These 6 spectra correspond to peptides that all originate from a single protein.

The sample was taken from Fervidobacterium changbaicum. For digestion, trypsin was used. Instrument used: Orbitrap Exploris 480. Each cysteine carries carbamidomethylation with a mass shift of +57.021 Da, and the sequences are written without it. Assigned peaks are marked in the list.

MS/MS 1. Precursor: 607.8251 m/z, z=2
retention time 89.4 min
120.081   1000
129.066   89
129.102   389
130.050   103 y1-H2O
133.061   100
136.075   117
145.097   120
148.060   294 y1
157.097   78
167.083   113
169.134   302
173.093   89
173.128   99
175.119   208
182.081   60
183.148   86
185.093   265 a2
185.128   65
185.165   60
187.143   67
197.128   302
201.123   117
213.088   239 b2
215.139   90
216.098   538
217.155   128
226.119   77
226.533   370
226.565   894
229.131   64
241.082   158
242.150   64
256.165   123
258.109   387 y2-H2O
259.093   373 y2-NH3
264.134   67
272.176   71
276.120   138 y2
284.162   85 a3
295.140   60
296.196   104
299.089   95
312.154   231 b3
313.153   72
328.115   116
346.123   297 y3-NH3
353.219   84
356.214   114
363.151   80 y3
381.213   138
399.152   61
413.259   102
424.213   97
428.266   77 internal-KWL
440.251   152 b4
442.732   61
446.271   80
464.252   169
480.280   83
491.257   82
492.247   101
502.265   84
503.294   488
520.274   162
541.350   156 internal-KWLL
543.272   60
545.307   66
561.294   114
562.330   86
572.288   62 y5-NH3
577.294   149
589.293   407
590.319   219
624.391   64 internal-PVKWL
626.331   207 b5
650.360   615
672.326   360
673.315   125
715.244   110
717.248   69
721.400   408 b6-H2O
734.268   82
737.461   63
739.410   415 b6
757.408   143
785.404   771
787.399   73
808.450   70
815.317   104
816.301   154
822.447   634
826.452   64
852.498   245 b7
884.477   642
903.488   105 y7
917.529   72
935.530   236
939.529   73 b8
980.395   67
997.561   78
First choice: DPVKWLLSQE (prob. 0.99)

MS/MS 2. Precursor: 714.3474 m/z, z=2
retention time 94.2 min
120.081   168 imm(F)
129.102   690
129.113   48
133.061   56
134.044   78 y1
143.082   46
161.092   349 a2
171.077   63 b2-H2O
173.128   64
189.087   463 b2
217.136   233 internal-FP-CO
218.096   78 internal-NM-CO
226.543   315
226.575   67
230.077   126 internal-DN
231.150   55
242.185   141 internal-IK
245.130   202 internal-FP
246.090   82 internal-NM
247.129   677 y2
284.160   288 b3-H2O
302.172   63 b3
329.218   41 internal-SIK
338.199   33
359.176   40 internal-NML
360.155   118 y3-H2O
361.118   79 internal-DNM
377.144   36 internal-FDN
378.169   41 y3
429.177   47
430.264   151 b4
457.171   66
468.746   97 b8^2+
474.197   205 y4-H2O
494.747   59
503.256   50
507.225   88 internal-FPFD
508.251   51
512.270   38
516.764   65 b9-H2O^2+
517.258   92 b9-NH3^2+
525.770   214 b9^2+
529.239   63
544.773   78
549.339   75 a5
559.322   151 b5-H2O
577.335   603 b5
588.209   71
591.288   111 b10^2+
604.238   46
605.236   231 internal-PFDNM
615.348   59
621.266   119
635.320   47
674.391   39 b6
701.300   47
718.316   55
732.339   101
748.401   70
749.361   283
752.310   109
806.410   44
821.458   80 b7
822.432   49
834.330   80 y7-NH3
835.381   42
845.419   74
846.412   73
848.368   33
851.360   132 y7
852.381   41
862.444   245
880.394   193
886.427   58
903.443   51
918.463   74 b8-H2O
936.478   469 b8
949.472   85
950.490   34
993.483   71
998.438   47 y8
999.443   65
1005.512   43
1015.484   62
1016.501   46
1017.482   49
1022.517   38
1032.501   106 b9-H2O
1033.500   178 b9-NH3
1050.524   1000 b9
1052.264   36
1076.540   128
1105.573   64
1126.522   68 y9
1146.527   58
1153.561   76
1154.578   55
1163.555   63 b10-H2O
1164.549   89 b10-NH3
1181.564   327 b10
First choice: TSIKFPFDNMLD (prob. 0.99)

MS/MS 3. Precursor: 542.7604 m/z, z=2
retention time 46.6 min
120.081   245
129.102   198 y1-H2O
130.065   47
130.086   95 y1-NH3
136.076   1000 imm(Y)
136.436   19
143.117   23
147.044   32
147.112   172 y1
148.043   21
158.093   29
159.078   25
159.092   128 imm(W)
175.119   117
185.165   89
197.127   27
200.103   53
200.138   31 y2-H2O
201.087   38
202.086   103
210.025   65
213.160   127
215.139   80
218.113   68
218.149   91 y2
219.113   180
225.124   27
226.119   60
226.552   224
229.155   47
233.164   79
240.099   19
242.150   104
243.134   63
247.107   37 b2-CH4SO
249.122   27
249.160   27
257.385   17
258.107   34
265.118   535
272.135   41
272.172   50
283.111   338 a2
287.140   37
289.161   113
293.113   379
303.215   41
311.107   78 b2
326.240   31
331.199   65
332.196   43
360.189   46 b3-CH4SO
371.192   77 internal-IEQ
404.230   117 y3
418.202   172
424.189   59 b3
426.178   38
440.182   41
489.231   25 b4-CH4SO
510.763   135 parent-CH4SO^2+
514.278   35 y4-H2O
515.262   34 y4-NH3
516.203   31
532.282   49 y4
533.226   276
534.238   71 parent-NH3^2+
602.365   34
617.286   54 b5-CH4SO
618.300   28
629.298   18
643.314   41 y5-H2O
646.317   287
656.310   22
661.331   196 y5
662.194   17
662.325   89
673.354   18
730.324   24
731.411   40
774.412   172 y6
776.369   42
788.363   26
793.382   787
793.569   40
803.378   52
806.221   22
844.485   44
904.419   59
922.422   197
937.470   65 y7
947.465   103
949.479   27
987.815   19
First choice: M(ox)YIEQWAK (prob. 0.99)

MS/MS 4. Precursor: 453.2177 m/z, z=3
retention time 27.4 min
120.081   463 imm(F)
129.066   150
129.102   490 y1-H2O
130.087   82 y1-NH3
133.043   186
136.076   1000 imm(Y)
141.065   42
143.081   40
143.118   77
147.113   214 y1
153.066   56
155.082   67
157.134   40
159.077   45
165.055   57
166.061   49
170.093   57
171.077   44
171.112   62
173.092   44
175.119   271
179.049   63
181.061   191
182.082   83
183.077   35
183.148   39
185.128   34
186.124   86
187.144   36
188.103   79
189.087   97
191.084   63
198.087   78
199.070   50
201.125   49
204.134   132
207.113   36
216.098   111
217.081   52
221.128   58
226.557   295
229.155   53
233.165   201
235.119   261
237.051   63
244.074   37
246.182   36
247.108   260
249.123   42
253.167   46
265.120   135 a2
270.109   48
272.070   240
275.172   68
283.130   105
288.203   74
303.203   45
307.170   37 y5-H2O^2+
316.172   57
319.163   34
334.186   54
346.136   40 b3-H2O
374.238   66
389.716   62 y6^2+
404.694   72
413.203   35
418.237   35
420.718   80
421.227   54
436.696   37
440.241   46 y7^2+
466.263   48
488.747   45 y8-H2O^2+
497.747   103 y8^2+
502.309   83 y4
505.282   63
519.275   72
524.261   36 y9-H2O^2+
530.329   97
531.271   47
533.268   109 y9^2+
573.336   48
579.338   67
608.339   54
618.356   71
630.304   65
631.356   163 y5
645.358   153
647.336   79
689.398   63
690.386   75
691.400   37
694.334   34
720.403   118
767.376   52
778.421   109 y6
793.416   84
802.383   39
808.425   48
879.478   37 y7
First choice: EYADTFEQARK (prob. 0.99)

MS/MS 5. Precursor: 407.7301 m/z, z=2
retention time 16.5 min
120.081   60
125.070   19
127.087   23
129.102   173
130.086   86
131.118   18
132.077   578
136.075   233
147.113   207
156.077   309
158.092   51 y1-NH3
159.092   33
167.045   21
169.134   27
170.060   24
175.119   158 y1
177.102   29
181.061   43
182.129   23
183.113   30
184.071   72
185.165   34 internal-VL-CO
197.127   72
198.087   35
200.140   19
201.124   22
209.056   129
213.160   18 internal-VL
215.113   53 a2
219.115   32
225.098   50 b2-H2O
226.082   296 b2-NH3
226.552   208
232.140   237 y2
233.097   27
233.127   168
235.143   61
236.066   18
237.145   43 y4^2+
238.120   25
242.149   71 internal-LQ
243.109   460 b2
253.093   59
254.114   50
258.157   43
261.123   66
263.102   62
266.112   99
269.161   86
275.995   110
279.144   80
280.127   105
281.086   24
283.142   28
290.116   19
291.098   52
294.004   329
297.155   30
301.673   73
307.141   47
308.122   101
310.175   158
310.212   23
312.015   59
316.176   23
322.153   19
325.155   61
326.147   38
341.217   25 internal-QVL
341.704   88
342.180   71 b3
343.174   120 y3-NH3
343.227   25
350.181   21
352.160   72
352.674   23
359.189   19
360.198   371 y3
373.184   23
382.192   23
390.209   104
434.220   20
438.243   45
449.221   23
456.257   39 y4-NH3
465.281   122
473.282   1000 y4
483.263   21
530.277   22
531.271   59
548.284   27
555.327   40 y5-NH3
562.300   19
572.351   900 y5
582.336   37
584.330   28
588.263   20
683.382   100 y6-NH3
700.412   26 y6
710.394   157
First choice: NQVLQGR (prob. 0.99)

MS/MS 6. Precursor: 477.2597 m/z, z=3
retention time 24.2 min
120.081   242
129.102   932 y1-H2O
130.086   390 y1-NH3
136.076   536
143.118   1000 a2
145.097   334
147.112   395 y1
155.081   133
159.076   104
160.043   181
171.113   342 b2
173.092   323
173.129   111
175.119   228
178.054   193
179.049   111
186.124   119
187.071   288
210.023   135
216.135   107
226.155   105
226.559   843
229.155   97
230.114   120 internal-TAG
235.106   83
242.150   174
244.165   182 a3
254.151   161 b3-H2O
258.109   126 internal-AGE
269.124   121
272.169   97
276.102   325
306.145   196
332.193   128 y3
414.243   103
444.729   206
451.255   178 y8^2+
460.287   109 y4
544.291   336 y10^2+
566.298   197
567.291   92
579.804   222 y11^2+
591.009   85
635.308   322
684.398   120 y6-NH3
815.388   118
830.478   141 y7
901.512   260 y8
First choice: GLTAGEAEQLKGQK (prob. 0.99)

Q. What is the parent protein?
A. ABC transporter substrate-binding protein (CBS1_04840, A0ABX5QRL8).

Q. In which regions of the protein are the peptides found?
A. DPVKWLLSQE (180-189), GLTAGEAEQLKGQK (296-309), NQVLQGR (353-359), MYIEQWAK (457-464), EYADTFEQARK (538-548), TSIKFPFDNMLD (577-588).

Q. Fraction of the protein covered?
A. The coverage comes to 62 of 604 residues, or 10%.